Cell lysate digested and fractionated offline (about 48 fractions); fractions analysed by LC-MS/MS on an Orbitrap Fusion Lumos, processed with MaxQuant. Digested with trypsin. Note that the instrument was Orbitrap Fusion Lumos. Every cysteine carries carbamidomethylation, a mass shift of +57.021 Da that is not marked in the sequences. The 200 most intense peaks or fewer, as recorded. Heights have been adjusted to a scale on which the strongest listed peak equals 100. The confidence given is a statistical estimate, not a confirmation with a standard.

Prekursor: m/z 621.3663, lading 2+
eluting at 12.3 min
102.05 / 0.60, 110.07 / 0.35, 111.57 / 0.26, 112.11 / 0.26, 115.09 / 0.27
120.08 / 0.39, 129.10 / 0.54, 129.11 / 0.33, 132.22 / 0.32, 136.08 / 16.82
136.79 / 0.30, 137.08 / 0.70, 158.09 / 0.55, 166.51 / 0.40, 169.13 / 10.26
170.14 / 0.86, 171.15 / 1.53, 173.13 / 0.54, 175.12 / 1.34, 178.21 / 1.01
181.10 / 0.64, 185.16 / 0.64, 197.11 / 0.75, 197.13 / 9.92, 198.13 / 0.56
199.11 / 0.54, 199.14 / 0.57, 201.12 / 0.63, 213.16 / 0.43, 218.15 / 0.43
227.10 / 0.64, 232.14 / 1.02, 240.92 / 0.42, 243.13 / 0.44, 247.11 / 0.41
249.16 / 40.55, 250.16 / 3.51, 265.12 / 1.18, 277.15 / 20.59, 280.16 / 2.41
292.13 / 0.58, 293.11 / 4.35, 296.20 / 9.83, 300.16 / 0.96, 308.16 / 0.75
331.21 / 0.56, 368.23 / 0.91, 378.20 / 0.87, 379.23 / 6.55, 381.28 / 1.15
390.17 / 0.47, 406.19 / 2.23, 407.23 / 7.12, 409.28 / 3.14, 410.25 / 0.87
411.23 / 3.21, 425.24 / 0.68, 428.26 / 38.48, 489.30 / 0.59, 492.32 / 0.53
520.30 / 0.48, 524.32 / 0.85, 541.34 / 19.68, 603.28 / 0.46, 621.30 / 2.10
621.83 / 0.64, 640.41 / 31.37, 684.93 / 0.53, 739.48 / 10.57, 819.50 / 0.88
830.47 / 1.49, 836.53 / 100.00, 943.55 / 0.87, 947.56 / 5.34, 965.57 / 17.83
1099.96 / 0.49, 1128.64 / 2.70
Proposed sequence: LYEPVVIPVGR
Confidence: 99%
Elemental formula: C59H96N14O15; Error: +0.1 ppm; Matched intensity: 91%; Bonds covered: 10 of 10; Stretches of unproven order: none
Annotation:
mz,ion
836.53,y8+
249.16,a2+
428.26,y4+
640.41,y6+
277.15,b2+
541.34,y5+
965.57,y9+
136.08,immonium Y
739.48,y7+
169.13,internal PV-CO
197.13,internal PV
296.20,internal PVV
947.56,y9-H2O+
293.11,internal YE
250.16,a2+ isotope
411.23,y4-NH3+
409.28,internal PVVI
1128.64,y10+
406.19,b3+
171.15,internal VV-CO
175.12,y1+
265.12,internal YE-CO
232.14,y2+
819.50,y8-NH3+
410.25,y4-H2O+
378.20,a3+
170.14,internal PV-CO isotope
524.32,y5-NH3+
137.08,immonium Y isotope
425.24,internal EPVV
227.10,internal EP
185.16,internal VI-CO
102.05,immonium E
199.14,internal VV
198.13,internal PV isotope
331.21,y3+
158.09,y1-NH3+
199.11,internal EP-CO
390.17,internal YEP
213.16,internal VI
129.11,immonium R